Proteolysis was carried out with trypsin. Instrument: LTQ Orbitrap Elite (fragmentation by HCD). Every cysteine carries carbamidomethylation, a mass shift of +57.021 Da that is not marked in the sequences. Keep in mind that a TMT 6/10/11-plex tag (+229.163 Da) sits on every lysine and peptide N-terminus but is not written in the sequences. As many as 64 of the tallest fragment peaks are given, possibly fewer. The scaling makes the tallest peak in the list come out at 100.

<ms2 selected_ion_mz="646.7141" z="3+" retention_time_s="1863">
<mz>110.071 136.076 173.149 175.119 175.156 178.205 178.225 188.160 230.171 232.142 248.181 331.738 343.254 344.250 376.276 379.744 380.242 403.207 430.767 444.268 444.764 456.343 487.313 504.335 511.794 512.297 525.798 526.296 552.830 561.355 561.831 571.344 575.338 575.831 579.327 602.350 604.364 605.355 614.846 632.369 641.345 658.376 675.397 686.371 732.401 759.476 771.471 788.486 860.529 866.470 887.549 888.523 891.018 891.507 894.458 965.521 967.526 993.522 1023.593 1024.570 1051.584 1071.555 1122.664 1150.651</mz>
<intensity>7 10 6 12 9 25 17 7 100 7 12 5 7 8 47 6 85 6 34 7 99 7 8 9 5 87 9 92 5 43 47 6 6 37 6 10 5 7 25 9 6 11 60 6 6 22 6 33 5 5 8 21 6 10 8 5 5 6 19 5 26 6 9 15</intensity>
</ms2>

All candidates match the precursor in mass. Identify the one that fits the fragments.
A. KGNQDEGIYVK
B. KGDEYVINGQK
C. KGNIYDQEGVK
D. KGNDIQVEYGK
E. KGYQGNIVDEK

B, i.e. KGDEYVINGQK. b and y ions that find a matching peak: 3 for A, 15 for B, 4 for C, 2 for D and 1 for E.

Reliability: 0.99
Fragment ions: 136.076: imm(Y) | 230.171: tag ion | 376.276: y1 | 380.242: b3++ | 444.764: b4++ | 487.313: y2-NH3 | 504.335: y2 | 526.296: b5++ | 561.355: y3 | 575.831: b6++ | 632.369: b7++ | 658.376: y4-NH3 | 675.397: y4 | 759.476: b3 | 788.486: y5 | 860.529: a4 | 887.549: y6 | 888.523: b4 | 1023.593: a5 | 1051.584: b5 | 1150.651: b6